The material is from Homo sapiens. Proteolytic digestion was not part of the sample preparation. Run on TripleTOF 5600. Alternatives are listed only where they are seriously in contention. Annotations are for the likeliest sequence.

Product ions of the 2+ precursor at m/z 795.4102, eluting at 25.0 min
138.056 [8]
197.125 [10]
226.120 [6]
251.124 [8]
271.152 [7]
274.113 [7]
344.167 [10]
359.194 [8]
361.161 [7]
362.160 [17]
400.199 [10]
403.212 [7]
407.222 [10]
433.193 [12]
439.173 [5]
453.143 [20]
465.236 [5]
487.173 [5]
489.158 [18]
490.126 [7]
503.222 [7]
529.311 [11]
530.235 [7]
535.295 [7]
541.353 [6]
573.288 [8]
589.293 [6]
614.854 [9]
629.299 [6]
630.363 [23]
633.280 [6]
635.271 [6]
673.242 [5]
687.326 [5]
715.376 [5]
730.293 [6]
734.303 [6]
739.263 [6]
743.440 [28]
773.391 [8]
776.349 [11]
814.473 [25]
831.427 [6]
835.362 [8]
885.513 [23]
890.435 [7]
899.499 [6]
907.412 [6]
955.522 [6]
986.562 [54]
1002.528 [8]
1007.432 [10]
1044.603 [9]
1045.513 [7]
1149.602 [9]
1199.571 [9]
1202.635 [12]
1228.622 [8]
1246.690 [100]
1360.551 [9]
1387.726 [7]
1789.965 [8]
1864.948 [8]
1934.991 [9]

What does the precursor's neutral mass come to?
1588.806 Da, where the mass equals 2 times (m/z − 1.00728).

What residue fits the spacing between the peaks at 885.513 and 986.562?
The two peaks differ by 101.049; this matches threonine (T), residue mass 101.048.

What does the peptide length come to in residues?
15 amino acid residues.

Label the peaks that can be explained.
y5 529.311 | y6 +T 630.363 | y7 +L 743.440 | y8 +A 814.473 | y9 +A 885.513 | y10 +T 986.562 | y12 +PY 1246.690 | b7 776.349 | b13 1387.726

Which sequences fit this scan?
EDVPYTAALTAVRPS
Conf.: 0.99

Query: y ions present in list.
y5, y6, y7, y8, y9, y10 and y12.

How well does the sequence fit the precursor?
Calculated m/z: 795.4121; error: -2.4 ppm.